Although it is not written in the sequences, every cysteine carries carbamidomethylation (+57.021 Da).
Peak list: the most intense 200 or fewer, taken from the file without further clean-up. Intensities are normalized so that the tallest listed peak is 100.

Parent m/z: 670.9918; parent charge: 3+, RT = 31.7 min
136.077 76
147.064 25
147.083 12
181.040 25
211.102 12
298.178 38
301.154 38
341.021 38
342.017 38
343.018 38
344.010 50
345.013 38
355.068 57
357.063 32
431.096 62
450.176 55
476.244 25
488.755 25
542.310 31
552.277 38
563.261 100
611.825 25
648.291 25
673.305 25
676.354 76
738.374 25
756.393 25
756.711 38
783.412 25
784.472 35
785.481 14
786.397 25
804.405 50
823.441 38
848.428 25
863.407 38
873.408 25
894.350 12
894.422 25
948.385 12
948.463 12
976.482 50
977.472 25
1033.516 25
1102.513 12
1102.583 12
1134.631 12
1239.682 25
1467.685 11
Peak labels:
| m/z | ion |
|---|---|
| 450.176 | y(3) +DCR |
| 563.261 | y(4) +L |
| 676.354 | y(5) +I |
| 804.405 | y(6) +Q |
| 298.178 | b(3) +SPL |
| 542.310 | b(5) +MI |
| 976.482 | b(9) |
| 1033.516 | b(10) +G |
| 786.397 | y(6)-H2O |
| 873.408 | y(7)-H2O |
| 1102.513 | b(11)-H2O |
Likeliest peptide: SPLMISEFAGSSQILDCR, strong, 90%
Modified residues: only the fixed ones
Formula: C85H139N23O29S2
Calculated mass: 2009.9550 Da
Precursor error: -0.7 ppm
Bond coverage: 8 of 17
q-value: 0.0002
Measured neutral mass: 2009.954 Da

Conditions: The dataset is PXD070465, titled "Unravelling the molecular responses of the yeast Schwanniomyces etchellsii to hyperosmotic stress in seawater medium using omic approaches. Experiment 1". Proteins were digested with trypsin. The data come from TripleTOF 6600+.